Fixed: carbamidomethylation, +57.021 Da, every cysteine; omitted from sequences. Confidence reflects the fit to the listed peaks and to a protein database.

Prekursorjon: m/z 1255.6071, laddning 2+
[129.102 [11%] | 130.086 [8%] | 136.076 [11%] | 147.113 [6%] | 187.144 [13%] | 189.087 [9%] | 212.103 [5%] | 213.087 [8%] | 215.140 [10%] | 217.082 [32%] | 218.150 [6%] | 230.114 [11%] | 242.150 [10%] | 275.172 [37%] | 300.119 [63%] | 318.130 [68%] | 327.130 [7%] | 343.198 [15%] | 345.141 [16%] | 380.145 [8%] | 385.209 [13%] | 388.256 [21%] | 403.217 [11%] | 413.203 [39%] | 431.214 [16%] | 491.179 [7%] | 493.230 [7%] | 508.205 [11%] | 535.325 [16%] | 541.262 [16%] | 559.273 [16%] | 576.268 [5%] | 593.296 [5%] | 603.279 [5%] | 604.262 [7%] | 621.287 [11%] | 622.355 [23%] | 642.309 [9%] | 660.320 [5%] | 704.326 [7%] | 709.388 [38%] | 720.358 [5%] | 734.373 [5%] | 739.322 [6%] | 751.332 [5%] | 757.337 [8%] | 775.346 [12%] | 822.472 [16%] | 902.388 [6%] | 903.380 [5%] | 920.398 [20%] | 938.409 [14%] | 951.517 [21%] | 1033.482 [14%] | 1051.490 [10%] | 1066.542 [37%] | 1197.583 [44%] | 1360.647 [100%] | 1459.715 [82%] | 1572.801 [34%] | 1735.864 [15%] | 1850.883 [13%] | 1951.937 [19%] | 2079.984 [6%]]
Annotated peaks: [(147.113, "y1 +K"), (218.150, "y2 +A"), (275.172, "y3 +G"), (388.256, "y4 +I"), (535.325, "y5 +F"), (622.355, "y6 +S"), (709.388, "y7 +S"), (822.472, "y8 +L"), (951.517, "y9 +E"), (1066.542, "y10 +D"), (1197.583, "y11 +M"), (1360.647, "y12 +Y"), (1459.715, "y13 +V"), (1572.801, "y14 +I"), (1735.864, "y15 +Y"), (1850.883, "y16 +D"), (1951.937, "y17 +T"), (2079.984, "y18 +Q"), (217.082, "b2 +SE"), (318.130, "b3 +T"), (431.214, "b4 +I"), (559.273, "b5 +Q"), (660.320, "b6 +T"), (775.346, "b7 +D"), (938.409, "b8 +Y"), (1051.490, "b9 +I"), (129.102, "y1-18"), (130.086, "y1-17"), (300.119, "b3-18"), (413.203, "b4-18"), (541.262, "b5-18"), (642.309, "b6-18"), (757.337, "b7-18"), (920.398, "b8-18"), (1033.482, "b9-18"), (189.087, "a2"), (403.217, "a4"), (187.144, "int(TI-28)"), (212.103, "int(QT-18)"), (215.140, "int(TI)"), (230.114, "int(QT)"), (242.150, "int(IQ)"), (327.130, "int(QTD-18)"), (343.198, "int(TIQ)"), (345.141, "int(QTD)"), (380.145, "int(TDY)"), (493.230, "int(TDYI)"), (508.205, "int(QTDY)"), (136.076, "imm Y")]
Candidate: SETIQTDYIVYMDELSSFIGAK - high, 99%
Modified residues: none
Monoisotopic mass: 2509.1934 Da
From protein: Flavin-containing monooxygenase 3 (FMO3, P31513)
Location: 423-444
Stretches of unproven order: S1-E2

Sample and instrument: Species of origin: Homo sapiens. Sample details: material: kidney tissue; method: LC-MS/MS, Q Exactive HF. Enzymatic digestion was performed using trypsin. Precursors were fragmented using HCD.